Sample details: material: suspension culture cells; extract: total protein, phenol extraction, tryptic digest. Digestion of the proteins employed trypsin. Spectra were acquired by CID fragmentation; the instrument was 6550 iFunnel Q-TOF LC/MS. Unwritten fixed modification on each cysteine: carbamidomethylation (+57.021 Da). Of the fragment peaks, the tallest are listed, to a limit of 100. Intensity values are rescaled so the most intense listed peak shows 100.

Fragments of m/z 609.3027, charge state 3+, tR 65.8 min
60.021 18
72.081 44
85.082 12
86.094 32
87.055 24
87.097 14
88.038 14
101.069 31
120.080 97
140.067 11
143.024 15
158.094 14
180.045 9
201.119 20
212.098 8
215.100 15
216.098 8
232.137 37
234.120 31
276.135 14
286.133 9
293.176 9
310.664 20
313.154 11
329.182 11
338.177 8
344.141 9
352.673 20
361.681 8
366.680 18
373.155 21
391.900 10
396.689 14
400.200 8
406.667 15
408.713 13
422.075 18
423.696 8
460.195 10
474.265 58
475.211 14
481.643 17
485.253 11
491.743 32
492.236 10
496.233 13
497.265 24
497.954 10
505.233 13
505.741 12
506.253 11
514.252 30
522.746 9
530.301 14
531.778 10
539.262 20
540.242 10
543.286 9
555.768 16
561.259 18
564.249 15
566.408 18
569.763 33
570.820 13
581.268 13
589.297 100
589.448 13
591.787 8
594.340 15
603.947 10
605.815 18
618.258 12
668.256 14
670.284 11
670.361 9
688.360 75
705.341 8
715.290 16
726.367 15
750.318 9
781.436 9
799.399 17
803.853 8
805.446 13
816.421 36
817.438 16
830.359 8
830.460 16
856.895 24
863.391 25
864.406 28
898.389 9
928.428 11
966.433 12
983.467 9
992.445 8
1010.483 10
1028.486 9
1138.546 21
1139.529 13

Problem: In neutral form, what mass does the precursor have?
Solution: The calculation (m/z − 1.00728) × 3 returns 1824.886 Da.

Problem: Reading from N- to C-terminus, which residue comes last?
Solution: Arginine, written R.

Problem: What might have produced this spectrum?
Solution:
#1 ISHFYTNFQVDEIGR (near certain, 99%)

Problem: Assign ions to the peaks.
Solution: 72.081 [Imm-V], 86.094 [Imm-L/I], 87.055 [Imm-N], 88.038 [Imm-D], 101.069 [Imm-Q], 120.080 [Imm-F], 158.094 [y1-NH3], 215.100 [VD internal], 216.098 [TN internal], 232.137 [y2], 234.120 [b4-H2O^2], 276.135 [FQ internal], 338.177 [b3], 400.200 [y7-NH3^2], 408.713 [y7^2], 423.696 [b7-NH3^2], 474.265 [y4], 485.253 [b4], 505.741 [b8^2], 539.262 [y9^2], 561.259 [b9-NH3^2], 569.763 [b9^2], 589.297 [y5], 670.361 [y6-H2O], 688.360 [y6], 799.399 [y7-NH3], 816.421 [y7], 856.895 [y14^2], 863.391 [b7], 992.445 [b8-H2O], 1010.483 [b8], 1138.546 [b9]